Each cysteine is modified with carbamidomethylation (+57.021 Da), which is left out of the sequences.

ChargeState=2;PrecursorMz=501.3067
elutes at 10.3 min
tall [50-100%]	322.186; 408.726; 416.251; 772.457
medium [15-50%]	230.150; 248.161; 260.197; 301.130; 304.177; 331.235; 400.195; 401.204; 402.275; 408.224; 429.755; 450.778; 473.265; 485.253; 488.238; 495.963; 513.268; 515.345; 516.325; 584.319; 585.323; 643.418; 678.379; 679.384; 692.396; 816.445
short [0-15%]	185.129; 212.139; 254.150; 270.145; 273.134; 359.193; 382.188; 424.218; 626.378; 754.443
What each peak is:
212.139: b2-H2O
230.150: b2
260.197: y2
331.235: y3
359.193: b3
402.275: y4
450.778: y8++
643.418: y6
754.443: y7-H2O
772.457: y7
Leading candidate: TKEQLAALK
Match probability: 0.90
Modifications: none
Chemical formula: C44H80N12O14
Error: +7.1 ppm
Backbone bonds with an ion: 6 of 8
Precursor neutral mass: 1000.599 Da
Apparently also in the isolation window: ALHYVPATK [z=2] - b2 185.129, y2 248.161, b3 322.186, y4 416.251, b4 485.253, b5 584.319, y6 678.379

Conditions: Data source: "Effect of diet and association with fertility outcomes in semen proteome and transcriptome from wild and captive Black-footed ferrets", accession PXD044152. The sample analysed here came from Mustela nigripes. The sample: material: semen (pooled by diet group); method: C18 nanoLC 60 min, Orbitrap Exploris 480, data-dependent acquisition. Protein digestion was performed with trypsin.